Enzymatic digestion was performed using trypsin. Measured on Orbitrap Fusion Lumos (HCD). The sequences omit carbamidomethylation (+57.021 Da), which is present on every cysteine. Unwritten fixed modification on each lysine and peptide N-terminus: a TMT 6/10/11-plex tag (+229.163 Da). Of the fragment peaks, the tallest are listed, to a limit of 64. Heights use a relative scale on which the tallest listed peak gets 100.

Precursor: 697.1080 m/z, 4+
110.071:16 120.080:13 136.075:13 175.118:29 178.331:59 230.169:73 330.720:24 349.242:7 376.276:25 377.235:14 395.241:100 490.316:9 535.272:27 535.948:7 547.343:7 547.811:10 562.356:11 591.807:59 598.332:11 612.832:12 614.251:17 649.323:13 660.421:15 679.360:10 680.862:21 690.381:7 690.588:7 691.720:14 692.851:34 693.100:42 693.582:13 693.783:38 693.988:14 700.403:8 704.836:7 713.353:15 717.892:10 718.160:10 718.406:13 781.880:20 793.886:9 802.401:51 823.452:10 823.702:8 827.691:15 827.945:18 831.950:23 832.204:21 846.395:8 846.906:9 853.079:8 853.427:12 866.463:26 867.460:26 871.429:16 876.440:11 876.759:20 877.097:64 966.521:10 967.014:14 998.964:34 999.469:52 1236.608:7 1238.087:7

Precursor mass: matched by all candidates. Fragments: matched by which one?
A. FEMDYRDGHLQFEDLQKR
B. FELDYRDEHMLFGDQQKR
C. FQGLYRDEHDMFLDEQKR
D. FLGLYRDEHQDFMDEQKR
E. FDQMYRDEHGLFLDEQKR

D, namely FLGLYRDEHQDFMDEQKR.

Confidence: confident, 99%
Fragment annotation: y1 = 175.12; y3²⁺ = 330.72; y4²⁺ = 395.24; y7²⁺ = 591.81; y8²⁺ = 649.32; y9²⁺ = 713.35; y10²⁺ = 781.88; y11²⁺ = 846.40; b1 = 377.24; b2 = 490.32; b3 = 547.34; b4 = 660.42; b7²⁺ = 547.81; b9²⁺ = 680.86; b11²⁺ = 802.40; b11³⁺ = 535.27; b14²⁺ = 998.96; y9-NH3²⁺ = 704.84; b11-NH3²⁺ = 793.89; a1 = 349.24; precursor-NH3⁴⁺ = 692.85; immonium H = 110.07; immonium F = 120.08; immonium Y = 136.08; intact tag = 230.17; precursor-NH3⁴⁺ M+1 = 693.10; b14²⁺ M+1 = 999.47